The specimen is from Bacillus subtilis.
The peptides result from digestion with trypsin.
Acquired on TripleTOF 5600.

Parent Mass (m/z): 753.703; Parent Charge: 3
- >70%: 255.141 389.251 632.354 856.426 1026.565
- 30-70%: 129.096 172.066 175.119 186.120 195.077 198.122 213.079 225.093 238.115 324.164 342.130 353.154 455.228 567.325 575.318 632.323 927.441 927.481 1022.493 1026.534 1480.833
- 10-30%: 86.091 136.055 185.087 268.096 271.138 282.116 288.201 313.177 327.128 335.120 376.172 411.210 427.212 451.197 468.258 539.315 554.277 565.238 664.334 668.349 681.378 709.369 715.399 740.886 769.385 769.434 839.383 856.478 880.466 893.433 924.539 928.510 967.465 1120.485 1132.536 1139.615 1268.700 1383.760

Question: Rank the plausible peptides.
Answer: S[+79.9663]KGNVVNPDEIVASHGADTLR
Est. probability: 99%

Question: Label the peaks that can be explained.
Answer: 175.119 y1, 198.122 b2-H3PO4, 255.141 b3-H3PO4, 288.201 y2, 327.128 internal NPD, 342.130 internal PDE, 389.251 y3, 455.228 y9-H2O++, 468.258 b5-H3PO4, 567.325 b6-H3PO4, 575.318 y5, 681.378 b7-H3PO4, 740.886 y14++, 769.385 y7, 856.426 y8, 893.433 b9-H3PO4, 927.481 y9, 1022.493 b10-H3PO4, 1026.534 y10, 1120.485 b10, 1139.615 y11

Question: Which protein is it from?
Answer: Leucine--tRNA ligase (leuS, P36430), residues 580 to 600.

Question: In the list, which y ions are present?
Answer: y1, y2, y3, y5, y7, y8, y9, y10, y11 and y14.

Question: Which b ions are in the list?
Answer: b10.